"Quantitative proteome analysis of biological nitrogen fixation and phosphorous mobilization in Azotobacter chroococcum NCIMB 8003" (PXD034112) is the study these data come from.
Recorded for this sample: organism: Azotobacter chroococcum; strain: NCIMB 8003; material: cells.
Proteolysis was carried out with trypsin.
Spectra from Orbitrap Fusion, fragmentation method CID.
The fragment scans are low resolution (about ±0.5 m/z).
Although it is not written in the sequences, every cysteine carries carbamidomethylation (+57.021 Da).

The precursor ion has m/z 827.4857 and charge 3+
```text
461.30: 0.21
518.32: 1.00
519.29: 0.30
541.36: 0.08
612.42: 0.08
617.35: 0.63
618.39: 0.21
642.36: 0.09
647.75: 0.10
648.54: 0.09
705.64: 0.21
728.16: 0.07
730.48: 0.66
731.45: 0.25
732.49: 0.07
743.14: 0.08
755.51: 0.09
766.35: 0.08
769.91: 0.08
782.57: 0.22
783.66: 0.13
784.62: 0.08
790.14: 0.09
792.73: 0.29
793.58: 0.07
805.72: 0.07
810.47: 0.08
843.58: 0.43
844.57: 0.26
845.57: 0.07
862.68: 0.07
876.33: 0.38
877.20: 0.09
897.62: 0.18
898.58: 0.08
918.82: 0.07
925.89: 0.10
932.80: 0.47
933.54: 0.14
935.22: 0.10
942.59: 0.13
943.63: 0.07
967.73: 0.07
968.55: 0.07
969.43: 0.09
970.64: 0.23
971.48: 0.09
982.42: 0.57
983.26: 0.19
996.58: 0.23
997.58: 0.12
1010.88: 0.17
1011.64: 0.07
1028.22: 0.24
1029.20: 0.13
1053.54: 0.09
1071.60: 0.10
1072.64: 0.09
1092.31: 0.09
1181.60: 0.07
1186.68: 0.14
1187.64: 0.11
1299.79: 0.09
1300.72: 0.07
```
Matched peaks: 518.32 -> y(5), 730.48 -> y(7), 617.35 -> y(6), 982.42 -> b(19)²⁺, 932.80 -> b(18)²⁺, 843.58 -> y(8), 876.33 -> b(17)²⁺, 519.29 -> y(5) isotope, 792.73 -> y(15)²⁺, 844.57 -> y(8) isotope, 731.45 -> y(7) isotope, 1028.22 -> y(20)²⁺, 996.58 -> b(10), 970.64 -> y(19)²⁺, 782.57 -> b(8), 461.30 -> y(4), 618.39 -> y(6) isotope, 705.64 -> b(14)²⁺ or y(13)-H2O²⁺, 897.62 -> b(9) or y(17)-H2O²⁺, 1010.88 -> b(20)²⁺, 1186.68 -> y(11), 942.59 -> y(9), 783.66 -> b(8) isotope, 997.58 -> b(10) isotope, 1187.64 -> y(11) isotope, 935.22 -> y(18)²⁺, 1071.60 -> y(10), 647.75 -> y(19)³⁺ or b(13)²⁺, 1299.79 -> y(12), 790.14 -> y(23)³⁺, 1092.31 -> y(21)²⁺, 1053.54 -> b(11), 810.47 -> b(16)-H2O²⁺, 541.36 -> b(5), 743.14 -> y(14)²⁺, 612.42 -> b(6), 766.35 -> y(22)³⁺, 769.91 -> b(15)²⁺, 1181.60 -> b(12), 943.63 -> y(9) isotope, 1300.72 -> y(12) isotope
Peptide: IALKDAGIDVGKIDEVILVGGQTR
Match probability: 99%
PTMs: none; Molecular formula: C109H190N30O35; Error: +13.8 ppm; Intensity explained: 82%; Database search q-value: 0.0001; Order not shown by the fragments: G7-I8, G21-R24